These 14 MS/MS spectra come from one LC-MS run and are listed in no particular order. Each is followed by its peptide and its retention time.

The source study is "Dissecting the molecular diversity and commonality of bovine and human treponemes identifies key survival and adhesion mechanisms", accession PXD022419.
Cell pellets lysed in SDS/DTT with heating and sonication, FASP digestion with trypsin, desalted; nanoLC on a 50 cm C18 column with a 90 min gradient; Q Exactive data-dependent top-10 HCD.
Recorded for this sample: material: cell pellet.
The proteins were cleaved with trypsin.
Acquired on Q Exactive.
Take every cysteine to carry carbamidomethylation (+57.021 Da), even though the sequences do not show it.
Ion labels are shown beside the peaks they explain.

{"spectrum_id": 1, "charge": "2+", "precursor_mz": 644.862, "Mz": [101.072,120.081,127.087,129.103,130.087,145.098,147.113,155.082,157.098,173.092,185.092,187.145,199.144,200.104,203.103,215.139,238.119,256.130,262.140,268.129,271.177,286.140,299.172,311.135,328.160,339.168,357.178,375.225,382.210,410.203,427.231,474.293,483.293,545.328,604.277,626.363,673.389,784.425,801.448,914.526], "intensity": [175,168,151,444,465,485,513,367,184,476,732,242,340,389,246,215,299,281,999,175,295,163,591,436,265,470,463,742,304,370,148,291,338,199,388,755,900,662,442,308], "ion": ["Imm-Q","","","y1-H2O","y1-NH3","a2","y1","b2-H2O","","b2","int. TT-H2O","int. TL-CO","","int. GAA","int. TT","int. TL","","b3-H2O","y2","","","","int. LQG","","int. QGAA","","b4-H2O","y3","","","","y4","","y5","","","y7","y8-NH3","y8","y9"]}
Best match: ATTTLQGAAVIDK - 0.99
Elution time: 35.3 minutes

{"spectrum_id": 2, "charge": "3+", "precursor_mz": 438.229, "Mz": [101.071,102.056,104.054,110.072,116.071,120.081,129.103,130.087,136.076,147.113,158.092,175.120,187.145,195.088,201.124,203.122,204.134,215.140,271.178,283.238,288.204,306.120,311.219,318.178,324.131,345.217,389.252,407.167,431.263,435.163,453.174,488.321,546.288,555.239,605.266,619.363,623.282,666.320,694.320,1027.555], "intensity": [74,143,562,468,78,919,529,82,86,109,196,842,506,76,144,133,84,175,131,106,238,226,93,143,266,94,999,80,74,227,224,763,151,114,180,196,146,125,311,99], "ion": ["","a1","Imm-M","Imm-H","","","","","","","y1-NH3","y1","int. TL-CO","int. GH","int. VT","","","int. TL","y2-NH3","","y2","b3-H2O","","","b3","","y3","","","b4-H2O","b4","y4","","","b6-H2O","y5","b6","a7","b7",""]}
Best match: EGHEIGAMVTLR - 0.99
Elution time: 38.8 minutes

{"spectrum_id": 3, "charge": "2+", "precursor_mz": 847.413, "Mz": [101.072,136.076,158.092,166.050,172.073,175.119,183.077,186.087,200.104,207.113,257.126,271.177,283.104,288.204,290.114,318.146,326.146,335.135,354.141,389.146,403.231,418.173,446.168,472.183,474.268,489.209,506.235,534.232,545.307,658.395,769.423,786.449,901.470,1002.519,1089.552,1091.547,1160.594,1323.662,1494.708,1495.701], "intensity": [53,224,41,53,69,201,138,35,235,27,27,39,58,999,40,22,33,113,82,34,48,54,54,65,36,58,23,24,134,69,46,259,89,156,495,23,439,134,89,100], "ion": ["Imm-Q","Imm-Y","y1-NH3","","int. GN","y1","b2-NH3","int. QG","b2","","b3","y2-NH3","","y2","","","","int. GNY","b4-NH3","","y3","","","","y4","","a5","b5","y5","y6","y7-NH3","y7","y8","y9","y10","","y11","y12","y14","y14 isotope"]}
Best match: AQGNYASTDQIAADIR - 0.99
Elution time: 43.0 minutes

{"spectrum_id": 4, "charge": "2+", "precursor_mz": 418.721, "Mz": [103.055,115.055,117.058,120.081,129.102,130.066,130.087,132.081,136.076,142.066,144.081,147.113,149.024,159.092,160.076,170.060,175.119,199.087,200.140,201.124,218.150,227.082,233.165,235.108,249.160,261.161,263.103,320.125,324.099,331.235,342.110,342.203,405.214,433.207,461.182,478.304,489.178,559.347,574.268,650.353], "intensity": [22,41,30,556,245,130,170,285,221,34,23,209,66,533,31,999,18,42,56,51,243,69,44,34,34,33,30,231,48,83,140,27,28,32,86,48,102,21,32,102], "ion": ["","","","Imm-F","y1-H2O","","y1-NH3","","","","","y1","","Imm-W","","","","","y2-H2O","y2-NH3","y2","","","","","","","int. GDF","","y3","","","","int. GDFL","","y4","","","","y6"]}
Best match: WGDFLAK - 0.99
Elution time: 48.7 minutes

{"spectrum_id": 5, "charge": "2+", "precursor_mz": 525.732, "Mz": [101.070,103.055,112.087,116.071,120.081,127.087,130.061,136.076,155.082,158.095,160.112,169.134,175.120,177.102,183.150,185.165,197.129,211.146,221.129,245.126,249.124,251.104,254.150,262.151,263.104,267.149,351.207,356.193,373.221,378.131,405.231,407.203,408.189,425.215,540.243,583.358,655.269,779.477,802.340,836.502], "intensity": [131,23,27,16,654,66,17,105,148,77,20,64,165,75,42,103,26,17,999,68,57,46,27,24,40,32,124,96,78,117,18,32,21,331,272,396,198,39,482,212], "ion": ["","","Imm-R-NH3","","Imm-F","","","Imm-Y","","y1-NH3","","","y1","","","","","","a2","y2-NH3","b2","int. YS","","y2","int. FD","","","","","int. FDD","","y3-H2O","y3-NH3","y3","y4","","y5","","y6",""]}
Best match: TFFDDYSR - 0.99
Probably mixed in: VLGPVPLPTR (2+, m/z 524.83): 373.221 -> y3; 583.358 -> y5; 779.477 -> y7; 836.502 -> y8
Elution time: 46.5 minutes

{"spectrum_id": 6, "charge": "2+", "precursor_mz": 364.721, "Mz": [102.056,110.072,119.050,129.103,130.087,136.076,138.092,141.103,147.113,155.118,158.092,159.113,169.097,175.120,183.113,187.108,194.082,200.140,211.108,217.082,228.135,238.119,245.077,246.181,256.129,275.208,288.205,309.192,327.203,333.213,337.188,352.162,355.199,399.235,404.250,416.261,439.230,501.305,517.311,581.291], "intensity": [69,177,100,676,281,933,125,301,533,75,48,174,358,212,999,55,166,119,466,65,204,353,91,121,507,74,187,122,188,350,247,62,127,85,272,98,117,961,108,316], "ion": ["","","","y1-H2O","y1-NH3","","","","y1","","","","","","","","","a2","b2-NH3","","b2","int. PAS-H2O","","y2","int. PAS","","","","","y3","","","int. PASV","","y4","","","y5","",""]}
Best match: LNPASVK - 0.99
Elution time: 20.0 minutes

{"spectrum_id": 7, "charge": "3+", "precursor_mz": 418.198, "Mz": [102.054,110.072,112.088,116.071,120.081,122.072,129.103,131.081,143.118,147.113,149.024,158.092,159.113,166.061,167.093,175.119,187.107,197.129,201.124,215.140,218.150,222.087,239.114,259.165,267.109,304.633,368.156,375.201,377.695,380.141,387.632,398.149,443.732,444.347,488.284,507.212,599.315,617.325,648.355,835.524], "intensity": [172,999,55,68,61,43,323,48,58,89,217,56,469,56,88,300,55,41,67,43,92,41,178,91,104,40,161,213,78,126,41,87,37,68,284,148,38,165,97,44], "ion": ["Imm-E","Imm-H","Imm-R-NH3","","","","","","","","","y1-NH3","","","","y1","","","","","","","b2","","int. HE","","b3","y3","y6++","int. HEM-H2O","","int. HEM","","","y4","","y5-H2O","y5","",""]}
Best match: THEMHEIAER - 0.99
Elution time: 17.8 minutes

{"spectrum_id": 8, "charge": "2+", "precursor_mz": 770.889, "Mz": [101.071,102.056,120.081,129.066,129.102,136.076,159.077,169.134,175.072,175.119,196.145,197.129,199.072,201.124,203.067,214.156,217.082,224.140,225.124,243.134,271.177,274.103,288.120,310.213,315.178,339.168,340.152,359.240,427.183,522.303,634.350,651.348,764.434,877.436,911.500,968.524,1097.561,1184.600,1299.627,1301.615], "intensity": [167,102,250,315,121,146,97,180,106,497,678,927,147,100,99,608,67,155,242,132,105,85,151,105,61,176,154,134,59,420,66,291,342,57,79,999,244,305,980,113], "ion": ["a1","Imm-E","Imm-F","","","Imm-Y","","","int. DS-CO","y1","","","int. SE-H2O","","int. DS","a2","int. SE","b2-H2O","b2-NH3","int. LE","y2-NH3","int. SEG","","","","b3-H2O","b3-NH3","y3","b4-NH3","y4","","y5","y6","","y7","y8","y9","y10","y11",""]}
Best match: QIDSEGFLEYAIR - 0.99
Elution time: 63.4 minutes

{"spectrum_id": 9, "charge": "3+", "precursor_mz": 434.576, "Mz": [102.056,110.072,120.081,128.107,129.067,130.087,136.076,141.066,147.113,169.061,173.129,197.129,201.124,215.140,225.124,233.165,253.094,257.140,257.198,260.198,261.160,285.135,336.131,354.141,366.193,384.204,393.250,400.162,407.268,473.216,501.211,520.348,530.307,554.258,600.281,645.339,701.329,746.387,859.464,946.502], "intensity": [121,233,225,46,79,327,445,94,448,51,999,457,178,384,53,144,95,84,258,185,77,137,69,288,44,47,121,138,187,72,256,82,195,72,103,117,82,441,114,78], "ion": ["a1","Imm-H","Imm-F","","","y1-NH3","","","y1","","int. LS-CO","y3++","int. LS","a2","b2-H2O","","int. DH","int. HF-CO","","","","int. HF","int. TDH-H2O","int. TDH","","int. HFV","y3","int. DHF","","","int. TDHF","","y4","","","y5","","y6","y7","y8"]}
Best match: ELLSLTDHFVK - 0.99
Elution time: 50.9 minutes

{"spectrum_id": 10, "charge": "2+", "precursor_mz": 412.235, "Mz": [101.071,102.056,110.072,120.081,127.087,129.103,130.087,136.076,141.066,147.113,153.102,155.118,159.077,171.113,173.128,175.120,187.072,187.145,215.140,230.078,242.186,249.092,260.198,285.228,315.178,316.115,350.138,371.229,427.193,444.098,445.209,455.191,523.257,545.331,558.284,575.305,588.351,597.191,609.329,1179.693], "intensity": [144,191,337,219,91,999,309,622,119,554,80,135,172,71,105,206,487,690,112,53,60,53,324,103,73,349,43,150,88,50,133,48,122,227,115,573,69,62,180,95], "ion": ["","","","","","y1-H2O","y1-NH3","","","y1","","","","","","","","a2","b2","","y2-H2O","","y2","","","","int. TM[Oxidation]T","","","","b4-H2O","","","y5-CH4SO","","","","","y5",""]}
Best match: TITM[Oxidation]TLK - 0.90
Elution time: 23.3 minutes

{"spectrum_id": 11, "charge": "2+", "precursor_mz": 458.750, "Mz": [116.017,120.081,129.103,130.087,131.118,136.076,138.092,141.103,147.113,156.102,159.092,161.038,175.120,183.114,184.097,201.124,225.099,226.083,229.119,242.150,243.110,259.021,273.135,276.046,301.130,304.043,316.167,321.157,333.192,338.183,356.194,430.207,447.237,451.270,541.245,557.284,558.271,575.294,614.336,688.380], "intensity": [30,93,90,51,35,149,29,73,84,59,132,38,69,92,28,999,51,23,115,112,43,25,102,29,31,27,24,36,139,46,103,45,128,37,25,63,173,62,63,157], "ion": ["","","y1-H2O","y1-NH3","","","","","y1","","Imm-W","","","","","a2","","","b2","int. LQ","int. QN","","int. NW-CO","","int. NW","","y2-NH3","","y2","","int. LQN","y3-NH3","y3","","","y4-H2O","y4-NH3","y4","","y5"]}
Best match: DLLQNWK - 0.99
Elution time: 50.3 minutes

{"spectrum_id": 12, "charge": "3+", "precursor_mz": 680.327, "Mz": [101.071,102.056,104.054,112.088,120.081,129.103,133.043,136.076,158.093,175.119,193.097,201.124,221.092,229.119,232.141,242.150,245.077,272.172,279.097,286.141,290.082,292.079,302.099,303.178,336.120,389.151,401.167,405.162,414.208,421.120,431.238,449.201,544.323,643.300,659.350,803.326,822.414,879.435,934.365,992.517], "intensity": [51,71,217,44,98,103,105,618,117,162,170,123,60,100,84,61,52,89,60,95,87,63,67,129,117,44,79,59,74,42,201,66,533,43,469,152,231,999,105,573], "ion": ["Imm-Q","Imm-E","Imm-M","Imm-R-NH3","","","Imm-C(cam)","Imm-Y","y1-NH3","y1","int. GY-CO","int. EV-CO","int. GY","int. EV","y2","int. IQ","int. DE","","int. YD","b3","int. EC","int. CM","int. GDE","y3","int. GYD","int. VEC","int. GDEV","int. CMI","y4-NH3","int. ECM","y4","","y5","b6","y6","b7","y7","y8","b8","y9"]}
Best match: IGDEVECMILGYDIQAGR - 0.99
Elution time: 71.0 minutes

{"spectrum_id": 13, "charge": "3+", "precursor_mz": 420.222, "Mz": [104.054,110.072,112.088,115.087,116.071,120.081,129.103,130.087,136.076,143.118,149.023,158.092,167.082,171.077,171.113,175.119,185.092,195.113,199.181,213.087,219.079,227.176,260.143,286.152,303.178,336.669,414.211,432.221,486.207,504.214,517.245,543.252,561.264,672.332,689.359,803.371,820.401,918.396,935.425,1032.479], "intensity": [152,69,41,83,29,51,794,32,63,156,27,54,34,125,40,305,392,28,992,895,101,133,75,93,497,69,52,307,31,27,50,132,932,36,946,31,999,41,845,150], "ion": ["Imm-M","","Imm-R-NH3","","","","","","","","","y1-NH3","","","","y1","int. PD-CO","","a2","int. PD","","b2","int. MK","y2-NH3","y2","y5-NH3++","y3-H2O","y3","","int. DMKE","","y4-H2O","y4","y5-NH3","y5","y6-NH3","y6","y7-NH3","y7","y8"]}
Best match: LLPDMKEEQR - 0.99
Elution time: 29.2 minutes

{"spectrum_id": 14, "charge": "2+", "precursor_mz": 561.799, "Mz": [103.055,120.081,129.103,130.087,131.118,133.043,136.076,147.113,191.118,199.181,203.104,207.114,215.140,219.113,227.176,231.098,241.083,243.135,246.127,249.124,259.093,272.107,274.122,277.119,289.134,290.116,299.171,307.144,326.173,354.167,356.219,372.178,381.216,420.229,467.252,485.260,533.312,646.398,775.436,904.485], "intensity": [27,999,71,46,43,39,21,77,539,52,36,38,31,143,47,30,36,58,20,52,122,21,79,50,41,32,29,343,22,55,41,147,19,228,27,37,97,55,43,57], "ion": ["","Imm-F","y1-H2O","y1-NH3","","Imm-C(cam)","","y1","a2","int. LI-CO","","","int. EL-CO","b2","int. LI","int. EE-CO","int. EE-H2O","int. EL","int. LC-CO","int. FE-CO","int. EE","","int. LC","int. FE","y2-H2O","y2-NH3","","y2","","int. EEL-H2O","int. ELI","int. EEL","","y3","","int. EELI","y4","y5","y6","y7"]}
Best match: AFEELILCK - 0.99
Elution time: 53.7 minutes